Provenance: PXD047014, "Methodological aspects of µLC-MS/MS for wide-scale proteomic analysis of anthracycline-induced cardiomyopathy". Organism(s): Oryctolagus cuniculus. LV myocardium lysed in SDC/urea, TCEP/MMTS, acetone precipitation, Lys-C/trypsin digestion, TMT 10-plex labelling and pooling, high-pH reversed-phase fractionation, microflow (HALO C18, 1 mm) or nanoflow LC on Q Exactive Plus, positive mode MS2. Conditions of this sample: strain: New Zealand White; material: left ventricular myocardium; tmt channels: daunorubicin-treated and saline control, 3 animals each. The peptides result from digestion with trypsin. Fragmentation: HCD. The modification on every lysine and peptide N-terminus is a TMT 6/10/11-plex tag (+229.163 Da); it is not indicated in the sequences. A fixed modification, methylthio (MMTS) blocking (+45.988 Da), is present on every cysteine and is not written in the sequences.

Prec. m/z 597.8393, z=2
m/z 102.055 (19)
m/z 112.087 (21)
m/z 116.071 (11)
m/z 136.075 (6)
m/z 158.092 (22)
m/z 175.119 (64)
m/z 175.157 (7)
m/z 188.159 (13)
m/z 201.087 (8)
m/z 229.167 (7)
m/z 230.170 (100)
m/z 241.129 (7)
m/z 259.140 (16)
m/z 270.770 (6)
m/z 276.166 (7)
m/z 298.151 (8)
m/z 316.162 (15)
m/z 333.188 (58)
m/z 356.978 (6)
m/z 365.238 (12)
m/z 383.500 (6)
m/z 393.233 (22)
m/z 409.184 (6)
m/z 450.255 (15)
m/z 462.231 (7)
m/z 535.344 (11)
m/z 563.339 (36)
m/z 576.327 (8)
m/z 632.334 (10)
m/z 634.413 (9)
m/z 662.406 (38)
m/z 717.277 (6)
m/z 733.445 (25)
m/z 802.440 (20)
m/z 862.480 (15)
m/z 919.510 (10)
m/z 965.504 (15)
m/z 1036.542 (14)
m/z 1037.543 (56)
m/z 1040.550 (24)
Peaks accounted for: 175.119: y1 +R; 276.166: y2 +T; 333.188: y3 +G; 462.231: y4 +E; 632.334: y6 +VA; 802.440: y8 +GL; 393.233: b1 +Y; 450.255: b2 +G; 563.339: b3 +L; 662.406: b4 +V; 733.445: b5 +A; 862.480: b6 +E; 919.510: b7 +G; 158.092: y1-NH3; 259.140: y2-NH3; 316.162: y3-NH3; 365.238: a1; 535.344: a3; 634.413: a4; 201.087: int AE; 102.055: E immonium; 112.087: R-NH3 immonium; 136.075: Y immonium; 230.170: tag ion
Proposed peptides: {"YGLVAEGTR": 0.99}
Mass error: +2.8 ppm; Backbone bonds with an ion: 8 of 8; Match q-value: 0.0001; Source protein: Myosin-binding protein C, cardiac-type (MYBPC3, A0A5F9D9Z5); Observed mass: 1193.664 Da